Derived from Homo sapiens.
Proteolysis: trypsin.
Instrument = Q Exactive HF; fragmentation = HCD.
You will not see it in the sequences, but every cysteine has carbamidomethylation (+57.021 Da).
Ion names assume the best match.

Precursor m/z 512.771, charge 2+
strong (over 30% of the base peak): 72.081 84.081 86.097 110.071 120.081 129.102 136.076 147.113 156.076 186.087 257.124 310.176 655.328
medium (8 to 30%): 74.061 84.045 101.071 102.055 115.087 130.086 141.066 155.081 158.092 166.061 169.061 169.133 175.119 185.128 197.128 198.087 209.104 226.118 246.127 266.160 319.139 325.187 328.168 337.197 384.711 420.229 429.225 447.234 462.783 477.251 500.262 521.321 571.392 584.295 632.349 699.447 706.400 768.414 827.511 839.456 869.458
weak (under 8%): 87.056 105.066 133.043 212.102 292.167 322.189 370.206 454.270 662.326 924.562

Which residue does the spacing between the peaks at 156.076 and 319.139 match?
The spacing of 163.063 matches tyrosine (Y), whose residue mass is 163.063.

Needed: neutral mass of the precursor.
A neutral mass of 1023.527 Da follows from (m/z − 1.00728) × 2.

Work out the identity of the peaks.
K-17 immonium 84.081
L/I immonium 86.097
N immonium 87.056
H immonium 110.071
Y immonium 136.076
y1 156.076
a2 158.092
b2-17 169.061
int(AL) 185.128
b2 186.087
int(AH) 209.104
b3 257.124
int(HK) 266.160
int(KY) 292.167
y2 319.139
int(LAH) 322.189
y5(2+) 328.168
int(AHK) 337.197
b4 370.206
y6(2+) 384.711
y7(2+) 420.229
y3-18 429.225
y3 447.234
y8(2+) 477.251
int(AHKY) 500.262
y4 584.295
y5 655.328
b7 706.400
y6 768.414
y7 839.456
b8 869.458

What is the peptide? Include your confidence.
ANALAHKYH (prob. 0.99)

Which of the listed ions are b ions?
b2, b3, b4, b7 and b8.